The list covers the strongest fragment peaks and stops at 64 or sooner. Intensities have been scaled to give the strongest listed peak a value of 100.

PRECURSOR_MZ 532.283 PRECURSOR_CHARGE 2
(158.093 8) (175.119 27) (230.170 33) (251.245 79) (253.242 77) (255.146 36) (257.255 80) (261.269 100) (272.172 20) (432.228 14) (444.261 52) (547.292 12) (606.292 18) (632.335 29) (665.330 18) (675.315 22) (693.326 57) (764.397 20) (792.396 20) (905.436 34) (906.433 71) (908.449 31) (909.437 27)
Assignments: b5 = 693.326, y2-17 = 255.146, whole tag = 230.170, y6 = 632.335, y1 = 175.119, b5-18 = 675.315, y2 = 272.172, b6 = 792.396, a6 = 764.397, b4 = 606.292, a5 = 665.330, b2 = 432.228, y1-17 = 158.093
Matches:
1. [TMT6plex]-SDSSSVPR 0.99
Modified residues: a TMT 6/10/11-plex tag on the N-terminus; Elemental formula: C40[13C]4H75N12[15N]O17; Monoisotopic mass: 1062.5508 Da; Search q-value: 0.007; Protein match: Sec1 family domain-containing protein 1 (MGAL_10B034294, A0A8B6CFI8); Observed mass: 1062.551 Da; Order not shown by the fragments: S1-D2

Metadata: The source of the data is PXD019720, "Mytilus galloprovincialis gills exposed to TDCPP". The origin of the sample is Mytilus galloprovincialis. Digest: trypsin. Instrument | LTQ Orbitrap Elite.